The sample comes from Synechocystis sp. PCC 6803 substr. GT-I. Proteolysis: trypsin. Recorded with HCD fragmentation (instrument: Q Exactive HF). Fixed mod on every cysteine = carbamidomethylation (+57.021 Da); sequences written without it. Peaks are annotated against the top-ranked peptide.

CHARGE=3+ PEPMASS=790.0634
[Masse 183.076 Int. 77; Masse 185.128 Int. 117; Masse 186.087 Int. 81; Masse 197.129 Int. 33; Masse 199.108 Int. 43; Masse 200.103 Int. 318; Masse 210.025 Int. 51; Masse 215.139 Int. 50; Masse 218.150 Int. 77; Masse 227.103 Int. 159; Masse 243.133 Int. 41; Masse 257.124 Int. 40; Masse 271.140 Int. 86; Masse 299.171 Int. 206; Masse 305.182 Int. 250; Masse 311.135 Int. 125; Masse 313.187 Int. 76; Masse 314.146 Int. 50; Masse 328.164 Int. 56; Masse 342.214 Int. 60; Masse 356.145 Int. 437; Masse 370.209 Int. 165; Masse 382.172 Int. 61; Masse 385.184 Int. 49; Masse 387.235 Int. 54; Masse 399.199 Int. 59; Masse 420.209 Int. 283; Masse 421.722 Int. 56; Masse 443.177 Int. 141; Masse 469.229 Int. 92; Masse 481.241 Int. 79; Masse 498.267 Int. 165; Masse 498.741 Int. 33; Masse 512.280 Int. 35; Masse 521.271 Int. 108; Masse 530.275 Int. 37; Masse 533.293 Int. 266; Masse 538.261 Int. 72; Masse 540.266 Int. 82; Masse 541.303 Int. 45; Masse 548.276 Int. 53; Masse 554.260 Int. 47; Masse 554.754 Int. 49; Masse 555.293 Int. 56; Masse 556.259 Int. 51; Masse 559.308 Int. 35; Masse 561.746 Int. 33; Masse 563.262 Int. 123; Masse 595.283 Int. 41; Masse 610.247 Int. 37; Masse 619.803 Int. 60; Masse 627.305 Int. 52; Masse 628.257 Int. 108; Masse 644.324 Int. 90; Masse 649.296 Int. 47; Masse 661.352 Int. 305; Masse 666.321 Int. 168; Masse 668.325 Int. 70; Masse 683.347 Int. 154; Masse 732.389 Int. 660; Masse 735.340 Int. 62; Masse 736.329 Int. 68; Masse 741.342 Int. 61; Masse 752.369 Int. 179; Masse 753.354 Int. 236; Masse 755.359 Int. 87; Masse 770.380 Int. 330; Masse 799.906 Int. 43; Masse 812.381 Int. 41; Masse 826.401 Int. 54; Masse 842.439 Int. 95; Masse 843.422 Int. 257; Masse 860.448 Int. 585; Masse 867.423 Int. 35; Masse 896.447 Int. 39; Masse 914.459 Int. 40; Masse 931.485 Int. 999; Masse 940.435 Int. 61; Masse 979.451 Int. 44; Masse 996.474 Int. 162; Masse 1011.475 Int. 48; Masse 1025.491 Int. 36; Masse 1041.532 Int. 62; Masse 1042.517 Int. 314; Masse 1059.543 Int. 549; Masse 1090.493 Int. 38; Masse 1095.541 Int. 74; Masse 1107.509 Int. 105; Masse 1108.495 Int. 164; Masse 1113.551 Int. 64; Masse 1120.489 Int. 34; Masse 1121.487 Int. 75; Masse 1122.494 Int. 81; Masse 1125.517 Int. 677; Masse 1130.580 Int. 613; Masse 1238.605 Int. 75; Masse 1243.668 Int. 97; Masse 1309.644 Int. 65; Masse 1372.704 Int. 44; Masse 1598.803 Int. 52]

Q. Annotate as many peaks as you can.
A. 218.150: y2 | 305.182: y3 | 420.209: y4 | 533.293: y5 | 661.352: y6 | 732.389: y7 | 860.448: y8 | 931.485: y9 | 1059.543: y10 | 530.275: y10^2 | 1130.580: y11 | 1243.668: y12 | 1372.704: y13 | 1598.803: y15 | 799.906: y15^2 | 843.422: y16^2 | 185.128: b2 | 299.171: b3 | 370.209: b4 | 498.267: b5 | 555.293: b6 | 683.347: b8 | 770.380: b9 | 996.474: b11 | 1125.517: b12 | 1238.605: b13 | 1309.644: b14 | 644.324: y6-NH3 | 842.439: y8-H2O | 421.722: y8-H2O^2 | 914.459: y9-NH3 | 1041.532: y10-H2O | 1042.517: y10-NH3 | 521.271: y10-H2O^2 | 1113.551: y11-NH3 | 481.241: b5-NH3 | 538.261: b6-NH3 | 595.283: b7-NH3 | 666.321: b8-NH3 | 752.369: b9-H2O | 753.354: b9-NH3 | 979.451: b11-NH3 | 1107.509: b12-H2O | 1108.495: b12-NH3 | 342.214: a4 | 186.087: internal AN | 199.108: internal PE-CO | 200.103: internal AQ | 215.139: internal EI-CO | 227.103: internal PE | 243.133: internal EI | 257.124: internal ANA | 271.140: internal AQA | 313.187: internal IAQ | 314.146: internal NAQ | 328.164: internal QAQ | 356.145: internal PEE | 385.184: internal ANAQ | 399.199: internal AQAQ | 443.177: internal SPEE | 469.229: internal PEEI | 540.266: internal PEEIA | 668.325: internal PEEIAQ

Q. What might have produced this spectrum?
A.
1. LANAQGGASPEEIAQAQAQLDSAK	99%

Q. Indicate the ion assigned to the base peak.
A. The peak at m/z 931.485 is assigned to y9, which represents the last 9 residues (AQAQLDSAK), charge 1+.